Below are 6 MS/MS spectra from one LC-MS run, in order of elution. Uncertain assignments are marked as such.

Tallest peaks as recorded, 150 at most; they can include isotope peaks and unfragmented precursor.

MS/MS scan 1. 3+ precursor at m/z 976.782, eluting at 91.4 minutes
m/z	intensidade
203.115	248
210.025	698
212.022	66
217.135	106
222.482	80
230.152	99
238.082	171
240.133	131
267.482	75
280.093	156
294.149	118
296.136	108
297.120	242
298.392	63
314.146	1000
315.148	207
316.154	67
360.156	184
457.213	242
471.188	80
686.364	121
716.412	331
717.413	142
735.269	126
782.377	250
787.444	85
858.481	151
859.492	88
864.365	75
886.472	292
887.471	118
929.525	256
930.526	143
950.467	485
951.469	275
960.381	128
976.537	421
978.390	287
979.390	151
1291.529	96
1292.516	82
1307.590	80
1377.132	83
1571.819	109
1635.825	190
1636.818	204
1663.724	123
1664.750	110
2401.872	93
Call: NAQPFDMEDKDPQGFQKPAPEVYM[Oxidation]K at M+2
Confidence in the match: very low, 35%
Alternatives: NAQPFDMEDKDPQGFQ[Deamidated]KPAPEVYM[Oxidation]K at M+1 [very low, 30%]; NAQPFDMEDKDPQ[Deamidated]GFQKPAPEVYM[Oxidation]K at M+1 [very low, 25%]
Fragment matches (top candidate): 230.152 (y2-CH4SO) | 294.149 (y2) | 296.136 (b3-H2O) | 297.120 (b3-NH3) | 314.146 (b3) | 315.148 (b3 M+1) | 316.154 (b3 M+2) | 360.156 (internal PFD) | 457.213 (y3) | 686.364 (internal PQGFQK) | 735.269 (internal PFDMED) | 782.377 (y6) | 886.472 (y8-CH4SO) | 887.471 (y8-CH4SO M+1) | 950.467 (y8) | 951.469 (y8 M+1) | 1291.529 (b11) | 1571.819 (y14-CH4SO) | 1635.825 (y14) | 1636.818 (y14 M+1)

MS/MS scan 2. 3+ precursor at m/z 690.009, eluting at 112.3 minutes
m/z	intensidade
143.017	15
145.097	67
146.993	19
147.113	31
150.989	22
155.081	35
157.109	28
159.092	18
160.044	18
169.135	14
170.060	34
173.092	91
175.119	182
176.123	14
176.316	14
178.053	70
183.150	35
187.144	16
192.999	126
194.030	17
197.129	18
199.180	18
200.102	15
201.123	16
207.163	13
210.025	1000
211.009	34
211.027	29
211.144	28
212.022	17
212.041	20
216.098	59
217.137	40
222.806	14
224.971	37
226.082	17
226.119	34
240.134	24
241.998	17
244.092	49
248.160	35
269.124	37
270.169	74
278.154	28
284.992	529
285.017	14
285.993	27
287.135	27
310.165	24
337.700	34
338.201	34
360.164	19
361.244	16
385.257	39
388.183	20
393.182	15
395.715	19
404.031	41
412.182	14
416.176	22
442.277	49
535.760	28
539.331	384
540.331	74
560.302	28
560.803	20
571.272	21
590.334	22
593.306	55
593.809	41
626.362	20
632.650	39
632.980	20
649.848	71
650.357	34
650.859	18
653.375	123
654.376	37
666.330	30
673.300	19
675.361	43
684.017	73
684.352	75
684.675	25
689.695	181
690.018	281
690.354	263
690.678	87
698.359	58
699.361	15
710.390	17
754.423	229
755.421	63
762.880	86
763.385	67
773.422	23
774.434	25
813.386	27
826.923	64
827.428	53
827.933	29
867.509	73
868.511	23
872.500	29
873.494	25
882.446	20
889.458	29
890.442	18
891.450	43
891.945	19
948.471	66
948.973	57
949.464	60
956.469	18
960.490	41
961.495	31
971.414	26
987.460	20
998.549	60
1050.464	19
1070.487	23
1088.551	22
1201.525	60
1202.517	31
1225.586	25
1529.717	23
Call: ATNEKEFEVMITNPGPLR and a sodium ion in place of a proton (+21.982 Da), position not fixed by the fragments
Confidence in the match: high, 90%
Fragment matches: 145.097 (a2) | 155.081 (b2-H2O) | 157.109 (y1-H2O) | 173.092 (b2) | 175.119 (y1) | 176.123 (y1 M+1) | 269.124 (b3-H2O) | 270.169 (y5++) | 287.135 (b3) | 385.257 (y3) | 388.183 (a4) | 416.176 (b4) | 442.277 (y4) | 539.331 (y5) | 540.331 (y5 M+1) | 632.650 (y16+++) | 632.980 (y16+++ M+1) | 653.375 (y6) | 654.376 (y6 M+1) | 666.330 (y17+++) | 698.359 (y12++) | 754.423 (y7) | 755.421 (y7 M+1) | 762.880 (y13++) | 763.385 (y13++ M+1) | 826.923 (y14++) | 827.428 (y14++ M+1) | 827.933 (y14++ M+2) | 867.509 (y8) | 868.511 (y8 M+1) | 882.446 (y15-H2O++) | 891.450 (y15++) | 891.945 (y15++ M+1) | 948.471 (y16++) | 948.973 (y16++ M+1) | 971.414 (b8) | 998.549 (y9) | 1070.487 (b9) | 1201.525 (b10)

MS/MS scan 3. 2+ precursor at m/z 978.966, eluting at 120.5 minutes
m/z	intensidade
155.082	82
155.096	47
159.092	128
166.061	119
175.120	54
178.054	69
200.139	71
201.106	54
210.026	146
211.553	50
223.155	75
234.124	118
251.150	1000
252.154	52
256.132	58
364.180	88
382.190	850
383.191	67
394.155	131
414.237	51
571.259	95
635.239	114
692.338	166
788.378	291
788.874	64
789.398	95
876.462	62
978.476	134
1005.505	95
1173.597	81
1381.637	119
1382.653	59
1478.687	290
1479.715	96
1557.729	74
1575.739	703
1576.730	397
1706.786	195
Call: LHMPPGGFDEALPESFGR
Confidence in the match: high, 90%
Theoretical neutral mass: 1955.9200 Da
Bond coverage: 8 of 17
Fragment matches: 155.082 (internal PG) | 175.120 (y1) | 223.155 (a2) | 251.150 (b2) | 252.154 (b2 M+1) | 364.180 (b3-H2O) | 382.190 (b3) | 383.191 (b3 M+1) | 692.338 (y6) | 788.378 (y15++) | 788.874 (y15++ M+1) | 876.462 (y8) | 1005.505 (y9) | 1381.637 (y13) | 1478.687 (y14) | 1557.729 (y15-H2O) | 1575.739 (y15) | 1576.730 (y15 M+1) | 1706.786 (y16)

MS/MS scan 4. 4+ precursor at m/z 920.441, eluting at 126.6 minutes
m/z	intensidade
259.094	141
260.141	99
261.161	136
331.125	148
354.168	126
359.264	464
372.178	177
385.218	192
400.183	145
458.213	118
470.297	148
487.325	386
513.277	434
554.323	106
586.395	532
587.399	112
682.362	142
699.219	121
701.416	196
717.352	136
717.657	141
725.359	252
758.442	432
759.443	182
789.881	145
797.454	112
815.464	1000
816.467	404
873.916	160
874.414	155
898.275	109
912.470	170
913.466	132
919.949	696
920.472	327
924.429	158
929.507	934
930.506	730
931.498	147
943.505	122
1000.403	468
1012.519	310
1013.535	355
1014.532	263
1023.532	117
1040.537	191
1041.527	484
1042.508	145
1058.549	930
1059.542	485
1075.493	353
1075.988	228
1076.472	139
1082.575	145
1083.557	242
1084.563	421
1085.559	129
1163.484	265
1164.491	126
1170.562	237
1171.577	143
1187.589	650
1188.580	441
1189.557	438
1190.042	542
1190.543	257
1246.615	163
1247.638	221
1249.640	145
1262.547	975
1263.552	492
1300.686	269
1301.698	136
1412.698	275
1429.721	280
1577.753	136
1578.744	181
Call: IDRQPDC[Carbamidomethyl]DYVKDQLTMNGVELEENGGDVQLVK at M+1
Confidence in the match: high, 95%
Theoretical neutral mass: 3676.7349 Da
Bond coverage: 20 of 31
Fragment matches: 259.094 (internal EE) | 354.168 (internal ELE-H2O) | 359.264 (y3) | 372.178 (internal ELE) | 385.218 (b3) | 400.183 (internal NGVE) | 470.297 (y4-NH3) | 487.325 (y4) | 513.277 (b4) | 586.395 (y5) | 587.399 (y5 M+1) | 701.416 (y6) | 725.359 (b6) | 758.442 (y7) | 759.443 (y7 M+1) | 797.454 (y8-H2O) | 815.464 (y8) | 816.467 (y8 M+1) | 873.916 (b14++) | 874.414 (b14++ M+1) | 912.470 (y9-NH3) | 913.466 (y9-NH3 M+1) | 924.429 (b15++) | 929.507 (y9) | 930.506 (y9 M+1) | 1000.403 (b8) | 1040.537 (y10-H2O) | 1041.527 (y10-NH3) | 1058.549 (y10) | 1075.493 (b18++) | 1075.988 (b18++ M+1) | 1163.484 (b9) | 1164.491 (b9 M+1) | 1170.562 (y11-NH3) | 1187.589 (y11) | 1189.557 (b20++) | 1249.640 (y23-NH3++) | 1262.547 (b10) | 1263.552 (b10 M+1) | 1300.686 (y12) | 1301.698 (y12 M+1) | 1412.698 (y13-NH3) | 1429.721 (y13)

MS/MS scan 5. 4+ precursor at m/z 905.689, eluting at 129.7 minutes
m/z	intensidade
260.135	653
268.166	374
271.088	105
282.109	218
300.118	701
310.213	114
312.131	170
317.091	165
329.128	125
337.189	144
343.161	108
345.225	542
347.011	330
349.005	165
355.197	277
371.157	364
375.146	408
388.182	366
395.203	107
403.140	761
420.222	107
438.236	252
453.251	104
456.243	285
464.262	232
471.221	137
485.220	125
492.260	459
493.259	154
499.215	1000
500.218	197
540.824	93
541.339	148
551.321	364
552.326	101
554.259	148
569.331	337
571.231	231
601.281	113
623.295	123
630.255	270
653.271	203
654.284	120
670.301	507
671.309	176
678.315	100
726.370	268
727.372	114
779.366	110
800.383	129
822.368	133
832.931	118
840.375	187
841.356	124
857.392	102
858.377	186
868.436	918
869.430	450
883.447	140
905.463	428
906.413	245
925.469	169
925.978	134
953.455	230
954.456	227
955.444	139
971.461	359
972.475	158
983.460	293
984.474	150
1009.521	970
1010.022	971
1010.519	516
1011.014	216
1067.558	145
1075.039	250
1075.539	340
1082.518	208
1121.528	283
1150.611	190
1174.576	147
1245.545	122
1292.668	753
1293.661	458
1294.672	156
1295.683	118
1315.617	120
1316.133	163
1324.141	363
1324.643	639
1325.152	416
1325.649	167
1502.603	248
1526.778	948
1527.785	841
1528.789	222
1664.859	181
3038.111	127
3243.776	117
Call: NAGC[Carbamidomethyl]PAVSTLPSDAQMPASVHPHPLVN[Deamidated]GGFFDVAR at M+2
Confidence in the match: high, 90%
Theoretical neutral mass: 3616.7191 Da
Bond coverage: 16 of 34
Fragment matches: 268.166 (internal PAV) | 282.109 (internal PSD-H2O) | 300.118 (internal PSD) | 310.213 (internal PLV) | 329.128 (internal C[Carbamidomethyl]PA) | 345.225 (y3) | 355.197 (internal PAVS) | 371.157 (internal PSDA) | 375.146 (a4) | 395.203 (internal ASVH) | 403.140 (b4) | 456.243 (internal PAVST) | 492.260 (internal PASVH) | 493.259 (internal PASVH M+1) | 499.215 (internal PSDAQ) | 500.218 (internal PSDAQ M+1) | 569.331 (internal PAVSTL) | 571.231 (b6) | 630.255 (internal PSDAQM) | 653.271 (b7-NH3) | 670.301 (b7) | 671.309 (b7 M+1) | 840.375 (b9-H2O) | 841.356 (b9-NH3) | 858.377 (b9) | 868.436 (y8) | 925.469 (y17++) | 925.978 (y17++ M+1) | 953.455 (b10-H2O) | 954.456 (b10-H2O M+1) | 955.444 (b29+++) | 971.461 (b10) | 983.460 (y9) | 1009.521 (y19++) | 1010.022 (y19++ M+1) | 1010.519 (y19++ M+2) | 1011.014 (y19++ M+3) | 1075.039 (y20++) | 1075.539 (y20++ M+1) | 1082.518 (y10) | 1174.576 (y22++) | 1292.668 (y12) | 1293.661 (y12 M+1) | 1294.672 (y12 M+2) | 1295.683 (y12 M+3) | 1315.617 (y25-NH3++) | 1324.141 (y25++) | 1324.643 (y25++ M+1) | 1325.152 (y25++ M+2) | 1325.649 (y25++ M+3) | 1526.778 (y14) | 1527.785 (y14 M+1) | 1528.789 (y14 M+2)

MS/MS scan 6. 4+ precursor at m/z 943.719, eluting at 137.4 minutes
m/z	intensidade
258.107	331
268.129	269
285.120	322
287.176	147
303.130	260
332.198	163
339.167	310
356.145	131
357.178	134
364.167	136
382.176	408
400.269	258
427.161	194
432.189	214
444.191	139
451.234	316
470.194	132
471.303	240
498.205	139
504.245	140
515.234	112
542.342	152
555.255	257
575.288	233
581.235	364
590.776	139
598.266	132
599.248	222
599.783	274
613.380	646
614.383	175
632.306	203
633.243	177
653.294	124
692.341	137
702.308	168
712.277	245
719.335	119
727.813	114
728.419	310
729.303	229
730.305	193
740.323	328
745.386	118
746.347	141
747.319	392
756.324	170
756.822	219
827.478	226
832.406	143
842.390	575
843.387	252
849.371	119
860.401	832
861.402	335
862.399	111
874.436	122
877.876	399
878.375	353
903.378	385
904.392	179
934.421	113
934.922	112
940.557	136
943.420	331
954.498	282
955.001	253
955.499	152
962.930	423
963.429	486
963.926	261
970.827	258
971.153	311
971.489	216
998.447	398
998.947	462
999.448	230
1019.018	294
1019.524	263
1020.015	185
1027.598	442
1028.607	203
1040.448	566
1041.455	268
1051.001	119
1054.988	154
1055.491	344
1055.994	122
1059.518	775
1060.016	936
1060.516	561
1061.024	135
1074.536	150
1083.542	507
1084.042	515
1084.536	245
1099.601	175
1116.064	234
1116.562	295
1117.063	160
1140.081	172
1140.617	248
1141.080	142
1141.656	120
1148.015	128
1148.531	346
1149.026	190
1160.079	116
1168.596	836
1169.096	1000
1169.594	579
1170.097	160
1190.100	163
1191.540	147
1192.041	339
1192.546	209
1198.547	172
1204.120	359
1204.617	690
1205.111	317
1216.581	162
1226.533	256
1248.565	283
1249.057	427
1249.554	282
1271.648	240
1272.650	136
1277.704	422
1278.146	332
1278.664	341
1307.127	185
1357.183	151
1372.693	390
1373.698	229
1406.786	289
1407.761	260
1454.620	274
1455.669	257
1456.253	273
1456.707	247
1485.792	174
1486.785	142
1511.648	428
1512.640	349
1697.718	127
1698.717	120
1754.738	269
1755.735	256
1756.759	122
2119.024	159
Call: QEWATMLPTSAFAGLEESDEAVEHLSLVDAAAPRK at M+2
Confidence in the match: very high, 99%
Theoretical neutral mass: 3768.8305 Da
Bond coverage: 21 of 34
Fragment matches: 258.107 (b2) | 357.178 (internal PTSA) | 400.269 (y3) | 427.161 (b3-NH3) | 444.191 (b3) | 471.303 (y4) | 498.205 (b4-NH3) | 504.245 (internal PTSAF) | 515.234 (b4) | 542.342 (y5) | 575.288 (internal PTSAFA) | 598.266 (b5-H2O) | 599.248 (b5-NH3) | 613.380 (y6) | 614.383 (y6 M+1) | 728.419 (y7) | 729.303 (b6-H2O) | 730.305 (b6-H2O M+1) | 747.319 (b6) | 827.478 (y8) | 832.406 (a7) | 842.390 (b7-H2O) | 843.387 (b7-H2O M+1) | 860.401 (b7) | 861.402 (b7 M+1) | 862.399 (b7 M+2) | 940.557 (y9) | 954.498 (y18++) | 955.001 (y18++ M+1) | 955.499 (y18++ M+2) | 970.827 (y28+++) | 971.153 (y28+++ M+1) | 971.489 (y28+++ M+2) | 1019.018 (y19++) | 1019.524 (y19++ M+1) | 1027.598 (y10) | 1028.607 (y10 M+1) | 1074.536 (y20-H2O++) | 1083.542 (y20++) | 1084.042 (y20++ M+1) | 1084.536 (y20++ M+2) | 1140.081 (y21++) | 1160.079 (y22-NH3++) | 1168.596 (y22++) | 1169.096 (y22++ M+1) | 1169.594 (y22++ M+2) | 1170.097 (y22++ M+3) | 1198.547 (b11-H2O) | 1204.120 (y23++) | 1204.617 (y23++ M+1) | 1205.111 (y23++ M+2) | 1216.581 (b11) | 1406.786 (y13)

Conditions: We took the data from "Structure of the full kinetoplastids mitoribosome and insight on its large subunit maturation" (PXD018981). Species in the dataset: Leishmania tarentolae and Trypanosoma cruzi cruzi. Cryo-EM study of mitoribosomes purified from the kinetoplastid parasites Leishmania tarentolae and Trypanosoma cruzi. Proteomics of the purified mitoribosome samples identifies their protein composition. The two species are analysed separately, without a treatment comparison. Protease for the digest: trypsin. For these measurements the instrument was Q Exactive and fragmentation was done by HCD.